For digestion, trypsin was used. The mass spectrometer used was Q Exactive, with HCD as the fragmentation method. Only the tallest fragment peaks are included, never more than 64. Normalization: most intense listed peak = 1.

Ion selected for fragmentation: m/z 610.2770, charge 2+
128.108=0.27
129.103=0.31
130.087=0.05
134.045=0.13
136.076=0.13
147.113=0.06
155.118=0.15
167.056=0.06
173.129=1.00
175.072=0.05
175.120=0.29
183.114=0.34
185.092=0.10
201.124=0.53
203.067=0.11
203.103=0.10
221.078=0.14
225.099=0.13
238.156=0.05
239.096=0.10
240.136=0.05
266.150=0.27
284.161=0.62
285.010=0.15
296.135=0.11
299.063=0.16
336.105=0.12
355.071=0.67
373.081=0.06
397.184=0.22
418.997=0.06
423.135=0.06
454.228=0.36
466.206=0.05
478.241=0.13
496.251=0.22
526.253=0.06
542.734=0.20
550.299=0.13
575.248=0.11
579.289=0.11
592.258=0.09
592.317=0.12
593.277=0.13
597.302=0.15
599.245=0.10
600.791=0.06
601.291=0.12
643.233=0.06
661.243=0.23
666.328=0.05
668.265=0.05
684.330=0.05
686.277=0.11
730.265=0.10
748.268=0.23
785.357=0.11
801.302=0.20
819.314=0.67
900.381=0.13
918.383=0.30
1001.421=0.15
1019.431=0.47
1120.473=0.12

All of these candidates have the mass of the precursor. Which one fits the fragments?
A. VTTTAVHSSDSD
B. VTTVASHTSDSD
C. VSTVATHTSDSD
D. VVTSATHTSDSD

Selected: B, VTTVASHTSDSD. Matched b and y ions per candidate: 8 for A, 11 for B, 6 for C and 6 for D.

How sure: 99%
Matched peaks:
* 173.129 = a2
* 819.314 = y8
* 284.161 = b3-H2O
* 201.124 = b2
* 1019.431 = y10
* 183.114 = b2-H2O
* 918.383 = y9
* 661.243 = y6
* 748.268 = y7
* 397.184 = int(ASHT)
* 801.302 = y8-H2O
* 1001.421 = y10-H2O
* 221.078 = y2
* 900.381 = y9-H2O
* 134.045 = y1
* 225.099 = int(SH)
* 1120.473 = y11
* 336.105 = y3
* 203.067 = y2-H2O
* 296.135 = int(ASH)
* 185.092 = int(TT-H2O)
* 203.103 = int(TT)
* 730.265 = y7-H2O
* 643.233 = y6-H2O
* 423.135 = y4